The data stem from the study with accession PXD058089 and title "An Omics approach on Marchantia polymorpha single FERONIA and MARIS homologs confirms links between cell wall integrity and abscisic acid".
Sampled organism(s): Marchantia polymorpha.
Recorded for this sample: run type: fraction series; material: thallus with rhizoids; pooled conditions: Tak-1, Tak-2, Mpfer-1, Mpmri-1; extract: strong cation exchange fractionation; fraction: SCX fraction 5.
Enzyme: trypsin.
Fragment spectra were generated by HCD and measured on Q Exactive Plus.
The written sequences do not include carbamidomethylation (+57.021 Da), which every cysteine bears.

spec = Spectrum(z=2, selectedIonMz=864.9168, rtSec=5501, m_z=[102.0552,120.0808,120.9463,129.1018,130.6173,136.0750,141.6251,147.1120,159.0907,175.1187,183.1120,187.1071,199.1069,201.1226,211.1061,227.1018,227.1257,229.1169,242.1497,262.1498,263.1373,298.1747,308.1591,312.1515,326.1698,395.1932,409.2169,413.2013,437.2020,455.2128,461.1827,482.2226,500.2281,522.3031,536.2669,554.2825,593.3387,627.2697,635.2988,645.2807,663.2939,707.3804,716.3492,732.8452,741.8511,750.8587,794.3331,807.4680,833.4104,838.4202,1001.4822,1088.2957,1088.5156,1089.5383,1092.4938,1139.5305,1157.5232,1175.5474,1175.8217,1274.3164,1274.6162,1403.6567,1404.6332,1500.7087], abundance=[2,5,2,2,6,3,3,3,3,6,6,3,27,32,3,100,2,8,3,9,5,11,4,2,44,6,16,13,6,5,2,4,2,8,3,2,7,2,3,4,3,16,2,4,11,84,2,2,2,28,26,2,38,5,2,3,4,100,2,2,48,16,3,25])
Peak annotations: {"a1": 102.06, "F immonium": 120.08, "Y immonium": 136.08, "y1": 175.12, "int. VS": 187.11, "int. PE-CO": 199.11, "a2": 201.12, "b2-H2O": 211.11, "int. PE": 227.10, "b2": 229.12, "y2": 262.15, "a3": 298.17, "b3-H2O": 308.16, "b3": 326.17, "y3": 409.22, "int. PEVS": 413.20, "b4-H2O": 437.20, "b4": 455.21, "y4": 522.30, "b5-H2O": 536.27, "b5": 554.28, "y5": 593.34, "int. PEVSSY": 663.29, "y6": 707.38, "y13-H2O++": 741.85, "y13++": 750.86, "y7": 838.42, "y8": 1001.48, "y9": 1088.52, "y10": 1175.55, "y11": 1274.62, "y12": 1403.66, "y13": 1500.71}
Potential peptides:
1. EVPEVSSYMNALFSR, very high
Modified residues: none
Formula: C76H117N19O25S
Precursor error: +0.1 ppm
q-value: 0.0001
Taxon: Marchantia polymorpha